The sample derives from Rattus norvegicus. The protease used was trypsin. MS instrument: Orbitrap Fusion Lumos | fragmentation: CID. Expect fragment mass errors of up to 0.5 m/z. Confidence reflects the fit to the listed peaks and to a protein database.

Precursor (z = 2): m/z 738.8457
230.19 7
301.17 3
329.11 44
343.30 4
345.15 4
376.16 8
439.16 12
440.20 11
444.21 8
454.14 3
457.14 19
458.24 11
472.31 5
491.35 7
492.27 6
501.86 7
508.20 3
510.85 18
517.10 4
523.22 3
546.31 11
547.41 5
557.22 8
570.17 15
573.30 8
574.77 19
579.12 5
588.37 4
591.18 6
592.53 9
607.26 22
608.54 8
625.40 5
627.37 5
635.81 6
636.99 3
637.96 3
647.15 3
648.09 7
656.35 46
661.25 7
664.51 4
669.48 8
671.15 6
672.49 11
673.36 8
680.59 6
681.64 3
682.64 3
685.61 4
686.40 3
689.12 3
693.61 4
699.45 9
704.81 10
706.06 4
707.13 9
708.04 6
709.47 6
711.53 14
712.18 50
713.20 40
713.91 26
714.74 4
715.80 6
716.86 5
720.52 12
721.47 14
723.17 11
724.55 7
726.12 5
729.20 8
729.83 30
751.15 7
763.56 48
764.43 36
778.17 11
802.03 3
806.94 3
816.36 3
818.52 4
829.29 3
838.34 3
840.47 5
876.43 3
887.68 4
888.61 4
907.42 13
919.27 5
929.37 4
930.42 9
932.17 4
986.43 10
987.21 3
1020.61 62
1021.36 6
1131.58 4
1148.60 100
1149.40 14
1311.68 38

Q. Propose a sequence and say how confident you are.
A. (+229.16)-NFTGEEIQYM(+15.99)
Match confidence: confident, 99%

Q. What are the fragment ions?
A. y2 (329.11), y3-H2O (439.16), y3 (457.14), b2 (491.35), y4 (570.17), y5 (699.45), parent-H2O++ (729.83), b6 (907.42), y8 (986.43), b7 (1020.61), b8-NH3 (1131.58), b8 (1148.60), b9 (1311.68)

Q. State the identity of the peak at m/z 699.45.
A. Identity of m/z 699.45: y5 - the last 5 residues (EIQYM), charge 1+.

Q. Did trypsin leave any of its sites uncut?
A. No, none.

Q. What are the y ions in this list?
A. y2, y3, y4, y5 and y8.

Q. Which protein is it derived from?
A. Ornithine transcarbamylase, mitochondrial (Otc, P00481), residues 47 to 56.